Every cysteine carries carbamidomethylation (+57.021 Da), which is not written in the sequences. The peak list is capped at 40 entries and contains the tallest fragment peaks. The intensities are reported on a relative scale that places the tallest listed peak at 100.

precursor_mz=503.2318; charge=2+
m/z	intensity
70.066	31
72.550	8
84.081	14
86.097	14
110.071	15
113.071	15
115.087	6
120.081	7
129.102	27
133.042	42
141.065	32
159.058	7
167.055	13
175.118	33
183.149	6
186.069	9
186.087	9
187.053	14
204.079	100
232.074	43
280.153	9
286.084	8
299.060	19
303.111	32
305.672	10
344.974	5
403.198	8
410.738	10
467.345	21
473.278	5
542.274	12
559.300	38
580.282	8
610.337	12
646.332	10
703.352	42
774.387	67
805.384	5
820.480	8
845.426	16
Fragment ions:
175.118: y1
559.300: y5
280.153: y5++
646.332: y6
703.352: y7
774.387: y8
845.426: y9
232.074: b2
303.111: b3
542.274: y5-NH3
133.042: a1
204.079: a2
70.066: imm(P)
Sequence: CAAGSPGMVR - confident
Monoisotopic mass: 1004.4532 Da
Mass error: -4.1 ppm
Share of listed intensity explained: 60%
Backbone bonds with an ion: 6 of 9
Protein: Acetoacetate metabolism regulatory protein AtoC (atoC, A0A0K2G9H9)
Protein's organism: Nitrospira moscoviensis
Precursor neutral mass: 1004.449 Da
Residues whose order the peaks leave open: P6-V9

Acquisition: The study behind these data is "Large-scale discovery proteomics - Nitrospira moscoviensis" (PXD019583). The analysed material came from Nitrospira moscoviensis. Conditions of this sample: run type: fraction series; strain: M-1; genome: NZ_CP011801.1; material: cells; medium: NOB mineral salts medium with nitrite; setting: membrane bioreactor, steady state; extract: soluble protein fraction, high pH reversed-phase fractionated; fraction: high pH fraction 3. Protein cleavage by trypsin. Data were collected on Q Exactive.